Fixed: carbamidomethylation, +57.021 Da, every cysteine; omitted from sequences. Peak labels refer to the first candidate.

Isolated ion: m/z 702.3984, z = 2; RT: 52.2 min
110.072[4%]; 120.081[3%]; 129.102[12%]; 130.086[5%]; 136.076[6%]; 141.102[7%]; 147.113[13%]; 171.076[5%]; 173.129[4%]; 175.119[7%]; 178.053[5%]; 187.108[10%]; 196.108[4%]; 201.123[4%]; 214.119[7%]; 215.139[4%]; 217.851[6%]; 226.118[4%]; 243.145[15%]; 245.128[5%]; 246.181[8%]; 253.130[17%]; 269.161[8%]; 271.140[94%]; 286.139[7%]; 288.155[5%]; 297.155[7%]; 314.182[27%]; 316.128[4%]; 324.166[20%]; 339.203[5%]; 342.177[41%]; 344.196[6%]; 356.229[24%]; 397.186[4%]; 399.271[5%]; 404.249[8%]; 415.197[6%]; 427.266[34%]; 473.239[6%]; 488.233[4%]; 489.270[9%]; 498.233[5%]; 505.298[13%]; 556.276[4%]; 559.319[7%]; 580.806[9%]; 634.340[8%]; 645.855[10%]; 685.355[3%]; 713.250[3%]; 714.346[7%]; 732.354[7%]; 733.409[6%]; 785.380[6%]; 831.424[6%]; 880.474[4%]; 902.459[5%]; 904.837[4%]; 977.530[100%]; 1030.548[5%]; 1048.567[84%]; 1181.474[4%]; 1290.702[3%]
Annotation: y1 = 147.113, y2 = 246.181, y4 = 404.249, y5 = 505.298, y6 = 634.340, y7 = 733.409, y8 = 880.474, y9 = 977.530, y9^2 = 489.270, y10 = 1048.567, y11 = 1290.702, y11^2 = 645.855, b2 = 356.229, b3 = 427.266, y1-18 = 129.102, y1-17 = 130.086, y10-18 = 1030.548, b2-17 = 339.203, a3 = 399.271, int(PF) = 245.128, int(K(+114.04)A) = 314.182, int(PFV) = 344.196, int(PFVE) = 473.239, immonium F = 120.081
Possible sequences:
1. IK(+114.04)APFVETSAVK, probability 0.99
Modifications: a diglycine remnant of ubiquitin on K2 | Molecular formula: C64H106N16O19 | Precursor error: +0.2 ppm | Intensity explained: 52% | Bond coverage: 10 of 11 | Precursor neutral mass: 1402.782 Da

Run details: The sample derives from Phaffia rhodozyma. Digested with trypsin. Mass spectrometer Q Exactive HF-X, fragmentation HCD.